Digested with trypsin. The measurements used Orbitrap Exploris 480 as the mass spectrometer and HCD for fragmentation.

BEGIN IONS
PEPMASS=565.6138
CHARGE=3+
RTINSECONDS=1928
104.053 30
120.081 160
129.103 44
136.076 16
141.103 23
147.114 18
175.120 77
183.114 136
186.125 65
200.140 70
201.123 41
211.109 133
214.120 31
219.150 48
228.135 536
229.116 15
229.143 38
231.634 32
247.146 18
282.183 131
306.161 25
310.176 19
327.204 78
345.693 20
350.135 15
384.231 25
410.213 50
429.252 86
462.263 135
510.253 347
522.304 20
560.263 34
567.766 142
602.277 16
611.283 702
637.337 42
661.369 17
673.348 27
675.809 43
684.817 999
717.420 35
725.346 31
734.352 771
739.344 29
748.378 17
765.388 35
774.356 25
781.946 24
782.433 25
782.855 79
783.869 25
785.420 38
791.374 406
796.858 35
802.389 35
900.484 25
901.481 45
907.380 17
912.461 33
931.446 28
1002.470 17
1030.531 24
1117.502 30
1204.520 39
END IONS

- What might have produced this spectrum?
  LNVFSDAEELDRMR
Estimated confidence: very strong

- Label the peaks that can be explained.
  imm. M at 104.05; imm. F at 120.08; y1 at 175.12; int NV-CO at 186.13; a2 at 200.14; b2-NH3 at 211.11; int NV at 214.12; int VF-CO at 219.15; b2 at 228.14; y3++ at 231.63; int VF at 247.15; y2 at 306.16; b3-NH3 at 310.18; b3 at 327.20; y5++ at 345.69; int FSD at 350.14; y6++ at 410.21; y3 at 462.26; y8++ at 510.25; y4-NH3 at 560.26; y9++ at 567.77; y10-H2O++ at 602.28; y10++ at 611.28; y5-NH3 at 673.35; y11-H2O++ at 675.81; y11++ at 684.82; y12-H2O++ at 725.35; y12++ at 734.35; y13-NH3++ at 782.86; y13++ at 791.37; y6-NH3 at 802.39; y8-NH3 at 1002.47; y9-NH3 at 1117.50